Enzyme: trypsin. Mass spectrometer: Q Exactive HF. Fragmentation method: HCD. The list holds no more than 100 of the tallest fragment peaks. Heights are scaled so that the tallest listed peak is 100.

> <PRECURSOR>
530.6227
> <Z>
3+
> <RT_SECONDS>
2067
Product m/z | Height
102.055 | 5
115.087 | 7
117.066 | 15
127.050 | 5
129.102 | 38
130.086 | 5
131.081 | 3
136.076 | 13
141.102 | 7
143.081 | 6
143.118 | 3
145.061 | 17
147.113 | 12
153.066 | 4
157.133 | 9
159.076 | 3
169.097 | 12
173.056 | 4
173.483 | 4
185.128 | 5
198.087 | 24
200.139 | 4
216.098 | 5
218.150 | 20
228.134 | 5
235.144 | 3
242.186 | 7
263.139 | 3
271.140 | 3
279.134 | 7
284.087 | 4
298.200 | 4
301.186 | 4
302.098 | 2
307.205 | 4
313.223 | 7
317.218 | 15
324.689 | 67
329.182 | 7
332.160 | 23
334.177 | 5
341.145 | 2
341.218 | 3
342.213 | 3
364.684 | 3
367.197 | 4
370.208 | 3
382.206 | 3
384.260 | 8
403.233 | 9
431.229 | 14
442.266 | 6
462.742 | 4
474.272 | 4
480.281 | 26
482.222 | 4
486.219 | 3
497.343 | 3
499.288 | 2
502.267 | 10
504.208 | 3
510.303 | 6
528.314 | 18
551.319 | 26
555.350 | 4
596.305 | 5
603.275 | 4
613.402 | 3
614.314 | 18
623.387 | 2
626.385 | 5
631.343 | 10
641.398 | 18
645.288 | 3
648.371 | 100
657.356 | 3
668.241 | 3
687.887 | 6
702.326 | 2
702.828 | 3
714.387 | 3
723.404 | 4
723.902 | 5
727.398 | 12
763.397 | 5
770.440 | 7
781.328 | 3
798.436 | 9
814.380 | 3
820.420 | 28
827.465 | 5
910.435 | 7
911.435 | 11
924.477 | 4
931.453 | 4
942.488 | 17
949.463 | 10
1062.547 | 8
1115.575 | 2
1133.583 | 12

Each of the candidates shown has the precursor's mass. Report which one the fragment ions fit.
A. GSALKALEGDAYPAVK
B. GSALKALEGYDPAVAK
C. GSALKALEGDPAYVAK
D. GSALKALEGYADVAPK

Select C (GSALKALEGDPAYVAK). How many b and y ions match? 21 for A, 19 for B, 24 for C and 17 for D.

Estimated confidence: near certain, 99%
Peak identities: 147.113 [y1], 218.150 [y2], 317.218 [y3], 480.281 [y4], 551.319 [y5], 648.371 [y6], 324.689 [y6 2+], 763.397 [y7], 382.206 [y7 2+], 820.420 [y8], 949.463 [y9], 1062.547 [y10], 1133.583 [y11], 631.343 [y12 2+], 687.887 [y13 2+], 723.404 [y14 2+], 145.061 [b2], 216.098 [b3], 329.182 [b4], 528.314 [b6], 641.398 [b7], 770.440 [b8], 827.465 [b9], 942.488 [b10], 129.102 [y1-H2O], 130.086 [y1-NH3], 200.139 [y2-H2O], 931.453 [y9-H2O], 1115.575 [y11-H2O], 127.050 [b2-H2O], 198.087 [b3-H2O], 510.303 [b6-H2O], 623.387 [b7-H2O], 924.477 [b10-H2O], 462.742 [b10-H2O 2+], 117.066 [a2], 301.186 [a4], 613.402 [a7], 131.081 [internal SA-CO], 141.102 [internal PA-CO], 157.133 [internal AL-CO], 159.076 [internal SA], 169.097 [internal PA], 173.056 [internal GD], 185.128 [internal AL], 235.144 [internal YV-CO], 242.186 [internal LK], 263.139 [internal YV], 284.087 [internal EGD-H2O], 302.098 [internal EGD], 313.223 [internal ALK], 332.160 [internal PAY], 334.177 [internal AYV], 341.145 [internal GDPA], 384.260 [internal ALKA], 431.229 [internal PAYV], 442.266 [internal KALE], 502.267 [internal PAYVA], 102.055 [imm. E], 136.076 [imm. Y], 723.902 [y14 2+ iso1]